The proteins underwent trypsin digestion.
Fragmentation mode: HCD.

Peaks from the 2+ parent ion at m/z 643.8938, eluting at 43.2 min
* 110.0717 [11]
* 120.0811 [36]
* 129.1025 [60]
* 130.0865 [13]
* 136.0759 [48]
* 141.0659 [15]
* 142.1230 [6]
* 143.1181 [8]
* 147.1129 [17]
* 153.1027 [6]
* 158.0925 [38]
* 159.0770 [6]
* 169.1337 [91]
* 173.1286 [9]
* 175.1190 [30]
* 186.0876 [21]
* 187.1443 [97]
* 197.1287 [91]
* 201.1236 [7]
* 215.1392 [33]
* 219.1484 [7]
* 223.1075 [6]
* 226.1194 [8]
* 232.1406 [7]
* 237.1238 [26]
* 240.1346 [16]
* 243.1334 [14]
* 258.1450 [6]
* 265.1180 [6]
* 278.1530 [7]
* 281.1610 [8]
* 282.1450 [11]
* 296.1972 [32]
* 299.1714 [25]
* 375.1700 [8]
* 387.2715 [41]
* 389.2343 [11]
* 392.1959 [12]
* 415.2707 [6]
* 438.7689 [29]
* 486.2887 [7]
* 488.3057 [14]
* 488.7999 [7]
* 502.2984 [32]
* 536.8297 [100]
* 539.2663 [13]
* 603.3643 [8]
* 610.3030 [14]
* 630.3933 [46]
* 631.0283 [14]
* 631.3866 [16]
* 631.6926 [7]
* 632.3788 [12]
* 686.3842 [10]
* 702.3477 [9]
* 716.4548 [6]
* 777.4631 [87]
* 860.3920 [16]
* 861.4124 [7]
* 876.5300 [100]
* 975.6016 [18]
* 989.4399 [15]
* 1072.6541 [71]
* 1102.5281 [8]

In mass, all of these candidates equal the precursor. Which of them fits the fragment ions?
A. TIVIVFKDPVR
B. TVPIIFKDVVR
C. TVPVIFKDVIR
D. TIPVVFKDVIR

Option D, TIPVVFKDVIR. The b and y ions that match come to 4 for A, 4 for B, 7 for C and 13 for D.

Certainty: very high, 99%
Annotated peaks:
mz,ion
536.8297,y9++
876.5300,y7+
187.1443,a2+
197.1287,b2-H2O+
777.4631,y6+
1072.6541,y9+
630.3933,y5+
387.2715,y3+
158.0925,y1-NH3+
120.0811,immonium F
215.1392,b2+
502.2984,y4+
296.1972,PVV internal
175.1190,y1+
438.7689,y7++
975.6016,y8+
488.3057,y8++
389.2343,y6++
686.3842,PVVFKD internal